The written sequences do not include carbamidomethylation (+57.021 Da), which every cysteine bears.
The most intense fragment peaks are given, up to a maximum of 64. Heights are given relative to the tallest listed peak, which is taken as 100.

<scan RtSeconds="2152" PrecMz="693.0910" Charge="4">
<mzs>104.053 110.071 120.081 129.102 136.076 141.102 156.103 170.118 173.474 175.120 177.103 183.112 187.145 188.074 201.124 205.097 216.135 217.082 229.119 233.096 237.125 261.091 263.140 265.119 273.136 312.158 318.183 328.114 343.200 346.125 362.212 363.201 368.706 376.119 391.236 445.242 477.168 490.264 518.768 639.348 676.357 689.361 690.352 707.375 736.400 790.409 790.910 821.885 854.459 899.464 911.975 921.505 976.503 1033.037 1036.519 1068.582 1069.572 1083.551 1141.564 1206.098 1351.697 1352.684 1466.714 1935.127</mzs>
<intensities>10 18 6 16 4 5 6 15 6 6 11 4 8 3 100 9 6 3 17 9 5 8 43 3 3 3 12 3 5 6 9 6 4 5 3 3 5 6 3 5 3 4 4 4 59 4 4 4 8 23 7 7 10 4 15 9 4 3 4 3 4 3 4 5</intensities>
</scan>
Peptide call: DIMEDTIEDKLDTK[+86.0368]HYPYISTR 85%
Monoisotopic mass: 2768.3215 Da
Intensity explained: 60%
Cleavages seen: 15 of 21
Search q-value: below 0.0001
Protein: Syntaxin-binding protein 1 (Stxbp1, O08599)
Protein positions: 484-505
Species: Mus musculus
Precursor neutral mass: 2768.335 Da
Order taken from the database: D1-I2, M3-D5, T13-K14, Y18-I19, S20-T21
Assignments: {"175.120": "y_1 +R", "363.201": "y_3 +ST", "639.348": "y_5 +YI", "736.400": "y_6 +P", "368.706": "y_6 2+", "899.464": "y_7 +Y", "1036.519": "y_8 +H", "518.768": "y_8 2+", "1351.697": "y_10 +TK[+86.0368]", "676.357": "y_10 2+", "1466.714": "y_11 +D", "790.409": "y_12 2+ +L", "854.459": "y_13 2+ +K", "911.975": "y_14 2+ +D", "976.503": "y_15 2+ +E", "1033.037": "y_16 2+ +I", "1083.551": "y_17 2+ +T", "229.119": "b_2 +DI", "201.124": "a_2", "217.082": "int(DT)", "233.096": "int(ME-CO)", "261.091": "int(ME)", "328.114": "int(EDT-H2O)", "346.125": "int(EDT)", "376.119": "int(MED)", "477.168": "int(MEDT)", "104.053": "immonium M", "110.071": "immonium H", "136.076": "immonium Y", "790.910": "y_12 2+ 13C"}

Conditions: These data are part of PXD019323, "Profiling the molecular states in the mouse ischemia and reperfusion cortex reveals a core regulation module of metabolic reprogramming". The sample was prepared from Mus musculus. The proteins underwent trypsin digestion. The measurements used Q Exactive Plus as the mass spectrometer and HCD for fragmentation.